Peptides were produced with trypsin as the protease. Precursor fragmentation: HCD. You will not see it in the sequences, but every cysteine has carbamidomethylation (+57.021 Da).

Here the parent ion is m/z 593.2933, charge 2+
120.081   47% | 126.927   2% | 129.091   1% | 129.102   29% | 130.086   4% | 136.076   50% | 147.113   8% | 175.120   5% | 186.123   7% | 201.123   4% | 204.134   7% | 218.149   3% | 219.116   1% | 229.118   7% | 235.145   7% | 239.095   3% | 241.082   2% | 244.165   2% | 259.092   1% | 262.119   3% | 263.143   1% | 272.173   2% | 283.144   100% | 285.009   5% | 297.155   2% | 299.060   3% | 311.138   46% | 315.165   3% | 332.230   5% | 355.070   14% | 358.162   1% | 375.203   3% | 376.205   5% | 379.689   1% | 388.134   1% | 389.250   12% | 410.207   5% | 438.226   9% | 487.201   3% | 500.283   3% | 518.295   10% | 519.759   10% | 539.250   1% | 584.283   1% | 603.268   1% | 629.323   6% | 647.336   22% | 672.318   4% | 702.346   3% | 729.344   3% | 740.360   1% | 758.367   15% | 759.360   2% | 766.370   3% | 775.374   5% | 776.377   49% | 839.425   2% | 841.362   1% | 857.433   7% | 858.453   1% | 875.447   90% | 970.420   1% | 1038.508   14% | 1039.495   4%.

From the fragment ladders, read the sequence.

Taking the precursor at m/z 593.2933 with its charge of 2+, we get a neutral mass of 1184.572 Da.

y ions read from the C-terminal end; the starting point is water plus a proton (19.018):
y1 147.113: +128.095 = K
y2 204.134: +57.021 = G
y3 332.230: +128.096 = K
y4 389.250: +57.020 = G
y5 518.295: +129.045 = E
y6 647.336: +129.041 = E
y7 776.377: +129.041 = E
y8 875.447: +99.070 = V
y9 1038.508: +163.061 = Y
MH+ - last y ion: 147.07 = F

b series read N-terminus first; origin at a proton (1.007):
b2 311.138: +310.131 = a gap (could be F + Y, in either order)
b3 410.207: +99.069 = V
b4 539.250: +129.043 = E

The spectrum is assigned to FYVEEEGKGK, calculated mass 1184.571 Da.

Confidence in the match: near certain, 99%
Peak annotations:
147.113 → y1
204.134 → y2
332.230 → y3
389.250 → y4
518.295 → y5
647.336 → y6
776.377 → y7
875.447 → y8
438.226 → y8++
1038.508 → y9
519.759 → y9++
311.138 → b2
410.207 → b3
539.250 → b4
129.102 → y1-H2O
130.086 → y1-NH3
186.123 → y2-H2O
500.283 → y5-H2O
629.323 → y6-H2O
315.165 → y6-H2O++
758.367 → y7-H2O
379.689 → y7-H2O++
857.433 → y8-H2O
283.144 → a2
584.283 → parent-H2O++
201.123 → internal-VE-CO
229.118 → internal-VE
241.082 → internal-EE-H2O
259.092 → internal-EE
358.162 → internal-VEE
388.134 → internal-EEE
487.201 → internal-VEEE
120.081 → immonium F
136.076 → immonium Y